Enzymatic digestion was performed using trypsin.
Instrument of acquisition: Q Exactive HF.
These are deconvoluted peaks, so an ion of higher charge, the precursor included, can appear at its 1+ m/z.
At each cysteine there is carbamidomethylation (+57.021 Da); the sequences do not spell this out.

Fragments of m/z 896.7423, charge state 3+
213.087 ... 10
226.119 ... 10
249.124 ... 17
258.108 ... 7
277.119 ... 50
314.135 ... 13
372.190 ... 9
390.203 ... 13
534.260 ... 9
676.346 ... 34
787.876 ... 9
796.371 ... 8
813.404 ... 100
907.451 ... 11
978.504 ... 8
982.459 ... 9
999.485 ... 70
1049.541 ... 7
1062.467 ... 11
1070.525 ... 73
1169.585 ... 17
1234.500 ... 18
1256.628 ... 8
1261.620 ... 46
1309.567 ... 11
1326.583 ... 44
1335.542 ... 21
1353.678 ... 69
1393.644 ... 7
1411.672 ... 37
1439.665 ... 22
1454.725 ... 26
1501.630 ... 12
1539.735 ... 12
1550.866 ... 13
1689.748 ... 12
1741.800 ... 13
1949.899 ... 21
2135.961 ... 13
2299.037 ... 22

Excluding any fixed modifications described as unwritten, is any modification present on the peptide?
Modifications to report: none.

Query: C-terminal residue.
Arginine, R.

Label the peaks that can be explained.
676.346 y5, 813.404 y6, 999.485 y7, 1070.525 y8, 1169.585 y9, 1256.628 y10, 1353.678 y11, 1454.725 y12, 1741.800 y15, 1949.899 y17, 2135.961 y19, 2299.037 y20, 277.119 b2, 390.203 b3, 1234.500 b11, 1335.542 b12, 1689.748 b16, 982.459 y7-NH3, 372.190 b3-H2O, 1501.630 b14-H2O, 249.124 a2, 314.135 internal DTP

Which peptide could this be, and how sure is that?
{"FEIYGEHADGDTPSVAWHCEVLR": 0.99}

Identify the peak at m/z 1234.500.
The peak at m/z 1234.500 belongs to b11, i.e. the first 11 residues (FEIYGEHADGD), charge 1+.

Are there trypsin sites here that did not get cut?
It has none.

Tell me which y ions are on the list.
y5, y6, y7, y8, y9, y10, y11, y12, y15, y17, y19 and y20.

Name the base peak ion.
The signal at m/z 813.404 is annotated y6: the last 6 residues (HCEVLR), charge 1+.